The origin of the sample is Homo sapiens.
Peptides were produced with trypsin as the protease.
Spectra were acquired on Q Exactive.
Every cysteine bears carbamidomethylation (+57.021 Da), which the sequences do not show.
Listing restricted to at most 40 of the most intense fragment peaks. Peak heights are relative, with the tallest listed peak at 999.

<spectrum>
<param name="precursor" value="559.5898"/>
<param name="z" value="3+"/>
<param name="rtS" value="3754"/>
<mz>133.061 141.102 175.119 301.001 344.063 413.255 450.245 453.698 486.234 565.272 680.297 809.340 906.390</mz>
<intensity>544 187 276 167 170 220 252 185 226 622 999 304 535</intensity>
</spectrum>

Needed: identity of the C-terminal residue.
R (arginine).

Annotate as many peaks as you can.
175.119: y1 +R, 450.245: y3 +FQ, 565.272: y4 +D, 680.297: y5 +D, 809.340: y6 +E, 906.390: y7 +P, 453.698: y7^2+, 486.234: b3 +DQK[GG]

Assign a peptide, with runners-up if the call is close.
DQK[GG]AVDPEDDFQR (very strong, 99%)

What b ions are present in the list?
b3.

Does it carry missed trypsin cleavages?
No site was missed.